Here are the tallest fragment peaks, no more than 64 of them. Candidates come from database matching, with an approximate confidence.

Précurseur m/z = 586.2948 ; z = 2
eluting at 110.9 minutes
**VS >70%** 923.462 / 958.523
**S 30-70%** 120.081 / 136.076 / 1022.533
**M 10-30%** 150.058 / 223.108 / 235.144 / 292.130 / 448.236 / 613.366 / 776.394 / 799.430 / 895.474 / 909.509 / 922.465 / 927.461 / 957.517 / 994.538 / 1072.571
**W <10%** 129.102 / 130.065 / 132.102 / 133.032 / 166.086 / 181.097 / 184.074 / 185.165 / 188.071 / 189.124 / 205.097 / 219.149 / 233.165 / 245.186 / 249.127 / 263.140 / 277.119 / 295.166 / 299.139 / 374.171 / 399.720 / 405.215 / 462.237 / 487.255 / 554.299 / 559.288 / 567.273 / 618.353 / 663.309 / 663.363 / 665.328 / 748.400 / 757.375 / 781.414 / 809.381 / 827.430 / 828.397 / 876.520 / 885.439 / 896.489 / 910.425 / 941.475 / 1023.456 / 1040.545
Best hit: TERFELFVM
Probability correct: 0.99
Error: +0.6 ppm; Share of listed intensity explained: 37%; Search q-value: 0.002; Source protein: Lysine--tRNA ligase (KARS1, Q15046); Position in protein: 483-491; Neutral mass: 1170.575 Da; Order not fixed by the main ion series: T1-E5
Ion assignments:
120.081: immonium F
150.058: y1
249.127: y2
462.237: b7^2+
663.309: b5
748.400: a6
776.394: b6
895.474: a7
923.462: b7
994.538: a8
1022.533: b8

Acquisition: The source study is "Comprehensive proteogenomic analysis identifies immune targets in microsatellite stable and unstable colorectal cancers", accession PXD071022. Sample: Homo sapiens. A protease was not used on the sample before the peptides were measured. Note that the instrument was Orbitrap Ascend.